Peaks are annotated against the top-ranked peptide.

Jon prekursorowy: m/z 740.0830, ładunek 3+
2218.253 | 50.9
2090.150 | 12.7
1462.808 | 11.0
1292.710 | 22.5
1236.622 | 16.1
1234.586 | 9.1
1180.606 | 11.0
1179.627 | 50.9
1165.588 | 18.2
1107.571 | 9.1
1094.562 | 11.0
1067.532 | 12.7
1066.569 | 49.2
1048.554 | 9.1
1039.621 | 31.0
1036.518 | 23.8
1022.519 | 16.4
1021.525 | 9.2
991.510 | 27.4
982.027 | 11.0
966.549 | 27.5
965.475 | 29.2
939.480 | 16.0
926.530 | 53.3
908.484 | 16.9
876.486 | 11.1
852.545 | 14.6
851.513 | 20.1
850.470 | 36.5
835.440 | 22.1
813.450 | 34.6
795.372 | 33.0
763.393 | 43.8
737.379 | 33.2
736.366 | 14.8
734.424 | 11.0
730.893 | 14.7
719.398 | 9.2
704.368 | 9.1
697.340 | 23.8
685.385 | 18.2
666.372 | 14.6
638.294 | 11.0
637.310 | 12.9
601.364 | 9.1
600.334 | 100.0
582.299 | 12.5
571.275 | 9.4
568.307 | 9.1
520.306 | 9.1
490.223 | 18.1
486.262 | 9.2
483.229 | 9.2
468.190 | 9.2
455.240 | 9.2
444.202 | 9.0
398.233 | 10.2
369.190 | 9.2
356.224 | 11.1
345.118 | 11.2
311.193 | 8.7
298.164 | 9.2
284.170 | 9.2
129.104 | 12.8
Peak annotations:
m/z 600.334: y5
m/z 737.379: y6
m/z 369.190: y6^2
m/z 850.470: y7
m/z 965.475: y8
m/z 1066.569: y9
m/z 1179.627: y10
m/z 1292.710: y11
m/z 1462.808: y13
m/z 2090.150: y19
m/z 356.224: b3
m/z 685.385: b6
m/z 813.450: b8
m/z 926.530: b9
m/z 1039.621: b10
m/z 520.306: b10^2
m/z 129.104: y1-H2O
m/z 486.262: y4-NH3
m/z 582.299: y5-H2O
m/z 719.398: y6-H2O
m/z 1048.554: y9-H2O
m/z 398.233: b8-H2O^2
m/z 908.484: b9-H2O
m/z 455.240: b9-NH3^2
m/z 734.424: precursor-NH3^3
m/z 2218.253: precursor
ID: KQVTVEAGILLTDLHPQLDK
Match probability: 99%
Alternative assignments: none
Formula: C99H168N26O31; Neutral mass: 2217.227 Da; Order taken from the database: Q2-V3, T4-E6, P16-K20

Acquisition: Protein cleavage by trypsin.